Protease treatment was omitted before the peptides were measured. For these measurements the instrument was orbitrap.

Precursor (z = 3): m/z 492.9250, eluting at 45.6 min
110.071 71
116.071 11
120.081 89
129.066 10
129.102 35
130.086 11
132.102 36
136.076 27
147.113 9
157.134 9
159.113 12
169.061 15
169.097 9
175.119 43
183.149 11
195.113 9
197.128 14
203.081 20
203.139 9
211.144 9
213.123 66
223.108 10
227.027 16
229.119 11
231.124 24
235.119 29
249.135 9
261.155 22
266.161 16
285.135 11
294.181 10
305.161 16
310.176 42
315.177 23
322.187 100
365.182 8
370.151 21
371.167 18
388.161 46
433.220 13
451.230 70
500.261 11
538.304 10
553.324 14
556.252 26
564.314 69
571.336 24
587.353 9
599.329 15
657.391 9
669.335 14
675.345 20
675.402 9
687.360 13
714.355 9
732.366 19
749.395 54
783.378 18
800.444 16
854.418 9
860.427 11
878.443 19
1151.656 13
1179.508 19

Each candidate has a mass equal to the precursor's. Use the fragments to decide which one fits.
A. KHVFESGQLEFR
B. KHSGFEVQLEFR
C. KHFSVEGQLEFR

(C)
Matched fragment ions of the b and y series: 6 for A, 5 for B and 9 for C.

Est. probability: 99%
Assignments:
175.119,y1+
322.187,y2+
451.230,y3+
564.314,y4+
749.395,y6+
878.443,y7+
266.161,b2+
500.261,b4+
599.329,b5+
305.161,y2-NH3+
433.220,y3-H2O+
675.345,y5-NH3+
732.366,y6-NH3+
860.427,y7-H2O+
249.135,b2-NH3+
571.336,a5+
229.119,int. VE
285.135,int. HF
110.071,imm. H
120.081,imm. F